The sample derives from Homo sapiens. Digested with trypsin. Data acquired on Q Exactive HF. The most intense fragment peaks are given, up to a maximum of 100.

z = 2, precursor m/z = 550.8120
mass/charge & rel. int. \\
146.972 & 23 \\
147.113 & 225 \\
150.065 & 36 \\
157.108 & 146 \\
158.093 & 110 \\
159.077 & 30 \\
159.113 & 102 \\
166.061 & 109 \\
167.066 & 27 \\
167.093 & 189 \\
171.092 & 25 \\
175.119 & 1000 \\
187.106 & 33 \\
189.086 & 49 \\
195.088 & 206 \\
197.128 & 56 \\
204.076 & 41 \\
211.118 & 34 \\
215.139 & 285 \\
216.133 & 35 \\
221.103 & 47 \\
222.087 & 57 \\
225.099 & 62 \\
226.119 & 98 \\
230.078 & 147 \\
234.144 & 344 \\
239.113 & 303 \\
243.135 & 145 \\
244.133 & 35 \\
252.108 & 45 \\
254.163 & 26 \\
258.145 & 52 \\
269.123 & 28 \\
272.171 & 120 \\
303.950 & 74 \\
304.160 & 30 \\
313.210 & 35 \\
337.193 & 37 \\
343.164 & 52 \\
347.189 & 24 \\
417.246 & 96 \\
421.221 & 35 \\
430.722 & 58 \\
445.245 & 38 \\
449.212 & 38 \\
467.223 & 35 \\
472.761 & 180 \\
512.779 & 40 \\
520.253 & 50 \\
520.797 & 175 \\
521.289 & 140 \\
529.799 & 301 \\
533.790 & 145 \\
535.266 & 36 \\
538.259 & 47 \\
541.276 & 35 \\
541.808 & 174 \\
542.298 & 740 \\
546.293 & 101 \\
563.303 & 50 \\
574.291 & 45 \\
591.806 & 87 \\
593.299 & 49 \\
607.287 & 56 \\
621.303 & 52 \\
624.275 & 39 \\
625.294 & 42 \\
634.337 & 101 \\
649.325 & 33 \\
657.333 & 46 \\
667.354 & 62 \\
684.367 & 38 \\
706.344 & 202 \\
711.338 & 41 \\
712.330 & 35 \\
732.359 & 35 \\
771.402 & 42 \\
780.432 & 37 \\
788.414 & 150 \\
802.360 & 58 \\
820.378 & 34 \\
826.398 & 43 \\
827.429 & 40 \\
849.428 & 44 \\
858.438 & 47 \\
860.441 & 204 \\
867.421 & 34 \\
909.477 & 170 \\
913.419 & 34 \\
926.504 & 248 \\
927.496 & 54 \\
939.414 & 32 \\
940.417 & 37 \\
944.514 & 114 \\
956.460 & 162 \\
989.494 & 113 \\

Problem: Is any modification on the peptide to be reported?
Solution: None.

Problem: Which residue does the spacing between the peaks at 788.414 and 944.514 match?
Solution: Measured gap 156.100 versus residue mass 156.101: a match to arginine (R).

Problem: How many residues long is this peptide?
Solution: The peptide has 8 residues.

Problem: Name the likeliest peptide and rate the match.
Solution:
  RRLEELER 99%

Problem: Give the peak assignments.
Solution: 175.119: y1 +R; 304.160: y2 +E; 417.246: y3 +L; 546.293: y4 +E; 788.414: y6 +LE; 944.514: y7 +R; 472.761: y7(2+); 313.210: b2 +RR; 926.504: b7; 157.108: y1-H2O; 158.093: y1-NH3; 927.496: y7-NH3; 667.354: b5-NH3; 780.432: b6-NH3; 909.477: b7-NH3; 541.808: parent-H2O(2+); 542.298: parent-NH3(2+)